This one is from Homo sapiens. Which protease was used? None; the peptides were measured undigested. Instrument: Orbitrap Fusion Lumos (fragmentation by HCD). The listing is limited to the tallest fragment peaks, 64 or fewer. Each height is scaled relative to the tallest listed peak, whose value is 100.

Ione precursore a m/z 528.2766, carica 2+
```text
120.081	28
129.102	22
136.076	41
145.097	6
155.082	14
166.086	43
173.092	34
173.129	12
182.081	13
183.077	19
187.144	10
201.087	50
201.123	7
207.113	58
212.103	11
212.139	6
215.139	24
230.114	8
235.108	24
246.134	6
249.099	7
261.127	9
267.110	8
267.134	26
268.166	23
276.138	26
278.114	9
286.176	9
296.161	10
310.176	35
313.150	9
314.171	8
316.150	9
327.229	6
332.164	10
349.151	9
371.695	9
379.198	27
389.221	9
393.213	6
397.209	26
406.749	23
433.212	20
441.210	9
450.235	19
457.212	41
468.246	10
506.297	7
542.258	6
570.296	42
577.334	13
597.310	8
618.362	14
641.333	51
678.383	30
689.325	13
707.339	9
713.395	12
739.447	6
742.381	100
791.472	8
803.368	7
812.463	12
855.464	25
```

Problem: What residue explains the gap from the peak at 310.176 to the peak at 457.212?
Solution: Gap 147.036: methionine (M) with oxidation, residue mass 147.035.

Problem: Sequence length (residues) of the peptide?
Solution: Its length is 9 residues.

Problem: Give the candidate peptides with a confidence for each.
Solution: {"EAITAIM(ox)KY": "99%"}

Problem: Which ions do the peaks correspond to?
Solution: imm Y 136.08; a2+ 173.09; y1+ 182.08; b2-H2O+ 183.08; internal IT-CO 187.14; b2+ 201.09; internal IT 215.14; internal IM(ox) 261.13; internal M(ox)K 276.14; a3+ 286.18; b3-H2O+ 296.16; y2+ 310.18; b3+ 314.17; internal AIM(ox) 332.16; y6++ 371.70; internal IM(ox)K 389.22; y3-CH4SO+ 393.21; b4-H2O+ 397.21; internal TAIM(ox) 433.21; y3+ 457.21; b5-H2O+ 468.25; y4-CH4SO+ 506.30; y4+ 570.30; y5-CH4SO+ 577.33; y5+ 641.33; y6-CH4SO+ 678.38; y6+ 742.38; y7-CH4SO+ 791.47; y7+ 855.46

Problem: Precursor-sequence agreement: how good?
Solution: The m/z calculates to 528.2757, so the error is +1.7 ppm.

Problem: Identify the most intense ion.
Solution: At m/z 742.381 the ion is y6+, which denotes the last 6 residues (TAIMKY), charge 1+.